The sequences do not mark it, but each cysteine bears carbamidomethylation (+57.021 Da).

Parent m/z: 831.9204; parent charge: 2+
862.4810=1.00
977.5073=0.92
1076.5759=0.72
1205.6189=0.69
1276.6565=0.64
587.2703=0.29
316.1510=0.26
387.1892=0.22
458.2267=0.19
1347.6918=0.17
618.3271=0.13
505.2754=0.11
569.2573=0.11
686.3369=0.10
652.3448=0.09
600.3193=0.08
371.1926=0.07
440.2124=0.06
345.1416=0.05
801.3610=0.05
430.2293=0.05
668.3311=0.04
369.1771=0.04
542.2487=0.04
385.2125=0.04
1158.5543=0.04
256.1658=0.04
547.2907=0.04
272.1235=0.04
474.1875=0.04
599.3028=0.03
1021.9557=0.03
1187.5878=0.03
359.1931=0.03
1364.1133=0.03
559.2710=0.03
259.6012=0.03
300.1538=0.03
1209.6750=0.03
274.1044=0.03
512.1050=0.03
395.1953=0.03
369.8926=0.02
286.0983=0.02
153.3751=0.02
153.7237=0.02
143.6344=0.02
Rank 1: SDLAAEVDPLFSTAAR, 0.99
Molecular formula: C72H115N19O26 | Theoretical neutral mass: 1661.8261 Da | Backbone bonds with an ion: 8 of 15 | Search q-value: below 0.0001 | Source protein: DNA translocase SpoIIIE (spoIIIE, A0A0D8FYH9) | Location: 687-702 | Neutral mass: 1661.826 Da | Order not shown by the fragments: S1-L3, P9-L10, S12-R16
Labelled peaks:
mz,ion
505.2754,y(5)
652.3448,y(6)
862.4810,y(8)
977.5073,y(9)
1076.5759,y(10)
1205.6189,y(11)
1276.6565,y(12)
1347.6918,y(13)
316.1510,b(3)
387.1892,b(4)
458.2267,b(5)
587.2703,b(6)
686.3369,b(7)
801.3610,b(8)
369.1771,b(4)-H2O
440.2124,b(5)-H2O
569.2573,b(6)-H2O
668.3311,b(7)-H2O
359.1931,a(4)
430.2293,a(5)
559.2710,a(6)
256.1658,int. LAA
272.1235,int. AAE
300.1538,int. DLA
371.1926,int. DLAA

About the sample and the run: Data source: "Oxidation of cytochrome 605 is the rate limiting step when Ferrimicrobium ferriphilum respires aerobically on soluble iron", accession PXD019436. The material is from Ferrimicrobium acidiphilum DSM 19497. Experimental condition: strain: DSM 19497; material: cells. The digesting enzyme was trypsin. Instrument = Orbitrap Fusion; fragmentation = HCD.